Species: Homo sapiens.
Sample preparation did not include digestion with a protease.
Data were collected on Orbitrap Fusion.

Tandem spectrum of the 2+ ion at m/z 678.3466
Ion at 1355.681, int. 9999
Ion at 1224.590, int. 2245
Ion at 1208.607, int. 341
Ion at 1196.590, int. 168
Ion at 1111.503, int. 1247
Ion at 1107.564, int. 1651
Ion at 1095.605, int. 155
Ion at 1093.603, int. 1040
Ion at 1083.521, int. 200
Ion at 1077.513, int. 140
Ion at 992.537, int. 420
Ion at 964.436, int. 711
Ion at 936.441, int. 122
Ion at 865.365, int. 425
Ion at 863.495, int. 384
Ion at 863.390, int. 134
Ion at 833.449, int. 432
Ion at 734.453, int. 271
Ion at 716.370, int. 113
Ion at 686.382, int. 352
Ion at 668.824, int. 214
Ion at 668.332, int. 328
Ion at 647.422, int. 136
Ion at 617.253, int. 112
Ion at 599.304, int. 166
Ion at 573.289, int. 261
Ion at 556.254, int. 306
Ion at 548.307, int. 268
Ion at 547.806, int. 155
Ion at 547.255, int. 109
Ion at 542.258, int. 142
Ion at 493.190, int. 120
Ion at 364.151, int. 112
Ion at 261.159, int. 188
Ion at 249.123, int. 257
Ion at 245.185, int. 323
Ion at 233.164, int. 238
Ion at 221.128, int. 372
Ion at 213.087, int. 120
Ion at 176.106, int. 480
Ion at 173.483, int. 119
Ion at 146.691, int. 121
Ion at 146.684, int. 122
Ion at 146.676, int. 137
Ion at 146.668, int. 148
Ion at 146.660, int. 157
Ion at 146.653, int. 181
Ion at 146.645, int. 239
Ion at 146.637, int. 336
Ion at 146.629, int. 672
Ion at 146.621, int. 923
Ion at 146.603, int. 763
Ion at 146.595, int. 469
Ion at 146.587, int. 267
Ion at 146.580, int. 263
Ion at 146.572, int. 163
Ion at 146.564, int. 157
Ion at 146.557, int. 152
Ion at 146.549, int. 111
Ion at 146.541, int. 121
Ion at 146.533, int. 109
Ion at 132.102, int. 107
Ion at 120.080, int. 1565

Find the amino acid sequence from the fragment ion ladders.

Precursor at m/z 678.3466 and 2+, hence neutral mass 1354.679 Da.

The y series is read from the C-terminus and starts from water plus a proton (19.018):
y1 132.102: +113.084 = L/I
y2 245.185: +113.083 = L/I
y ion 647.422: +402.237 = a gap (residues unknown)
y ion 734.453: +87.031 = S
y ion 863.495: +129.042 = E
y ion 992.537: +129.042 = E
y ion 1107.564: +115.027 = D
y ion 1208.607: +101.043 = T
Subtracting the last y ion from MH+: 147.08 = F

b ions read from the N-terminal end; the starting point is a proton (1.007):
b2 249.123: +248.116 = a gap consistent with F + T
b3 364.151: +115.028 = D
b4 493.190: +129.039 = E
b ion 865.365: +372.175 = perhaps W + W
b ion 964.436: +99.071 = V
b ion 1111.503: +147.067 = F
b ion 1224.590: +113.087 = L/I
Step from the last b ion to MH+ less water: 113.09 = L/I

Joining the ladders at b 865.365 and y 647.422: 156.09 = R

So the match is FTDEESRVFLL, and its mass works out to 1354.677 Da. The steps do not tell L from I, so the letters chosen there are not shown by the ladders.

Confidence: 99%
Interpreted peaks: {"F immonium": 120.080, "y1": 132.102, "a2": 221.128, "y2": 245.185, "b2": 249.123, "b3": 364.151, "b4": 493.190, "b9-18^2": 547.255, "b9^2": 556.254, "y5": 647.422, "y6": 734.453, "y7": 863.495, "b7": 865.365, "a8": 936.441, "b8": 964.436, "y8": 992.537, "y9": 1107.564, "b9": 1111.503, "a10": 1196.590, "y10": 1208.607, "b10": 1224.590, "parent": 1355.681}